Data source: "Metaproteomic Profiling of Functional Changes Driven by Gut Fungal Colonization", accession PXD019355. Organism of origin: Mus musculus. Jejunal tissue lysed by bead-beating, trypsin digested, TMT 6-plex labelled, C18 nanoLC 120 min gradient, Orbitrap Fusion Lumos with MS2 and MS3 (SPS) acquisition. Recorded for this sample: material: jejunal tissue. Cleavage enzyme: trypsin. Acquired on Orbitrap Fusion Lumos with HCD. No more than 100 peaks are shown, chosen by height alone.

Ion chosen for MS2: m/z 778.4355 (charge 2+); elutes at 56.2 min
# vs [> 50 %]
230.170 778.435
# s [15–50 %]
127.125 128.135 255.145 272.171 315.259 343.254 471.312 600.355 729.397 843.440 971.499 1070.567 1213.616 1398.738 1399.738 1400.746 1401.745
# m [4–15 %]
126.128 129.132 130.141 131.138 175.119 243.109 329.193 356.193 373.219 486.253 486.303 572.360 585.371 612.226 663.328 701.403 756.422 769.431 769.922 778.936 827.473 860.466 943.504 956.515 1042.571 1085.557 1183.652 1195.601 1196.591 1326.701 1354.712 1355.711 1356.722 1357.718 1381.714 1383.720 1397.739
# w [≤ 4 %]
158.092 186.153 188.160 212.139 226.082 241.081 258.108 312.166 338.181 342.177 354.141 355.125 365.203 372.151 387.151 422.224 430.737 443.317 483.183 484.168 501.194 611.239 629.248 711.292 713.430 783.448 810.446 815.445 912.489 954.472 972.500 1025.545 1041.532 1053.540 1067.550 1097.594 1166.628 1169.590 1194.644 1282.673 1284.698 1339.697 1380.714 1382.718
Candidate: (+229.16)-LQEENQVITPR - very strong, 99%
Modifications: a TMT 6/10/11-plex tag on the N-terminus | Precursor error: -0.3 ppm | Share of listed intensity explained: 69% | Bonds covered: 10 of 10 | Protein match: Villin-1 (Vil1, Q62468) | Residues: 610-620 | Taxon: Mus musculus | Precursor neutral mass: 1554.856 Da | Order not fixed by the main ion series: none
Assigned peaks: 778.44 precursor++; 230.17 tag ion; 971.50 b6; 1070.57 b7; 1213.62 y10; 843.44 b5; 343.25 b1; 255.15 y2-NH3; 729.40 b4; 600.36 b3; 127.13 reporter; 471.31 b2; 128.14 reporter; 272.17 y2; 315.26 a1; 827.47 y7; 130.14 reporter; 129.13 reporter; 1085.56 y9; 956.52 y8; 126.13 reporter; 943.50 a6; 175.12 y1; 1183.65 b8; 373.22 y3; 1042.57 a7; 572.36 a3; 778.94 precursor++ 13C; 243.11 NQ internal; 486.30 y4; 356.19 y3-NH3; 769.92 precursor-NH3++; 1195.60 y10-H2O; 769.43 precursor-H2O++; 131.14 reporter; 585.37 y5; 701.40 a4; 954.47 b6-NH3; 501.19 QEEN internal; 713.43 y6; 342.18 NQV internal; 810.45 y7-NH3; 443.32 a2; 1284.70 b9; 372.15 ENQ internal; 1053.54 b7-NH3; 972.50 b6 13C; 258.11 QE internal; 815.45 a5; 158.09 y1-NH3; 354.14 ENQ-H2O internal; 1067.55 y9-H2O; 1166.63 b8-NH3; 387.15 QEE internal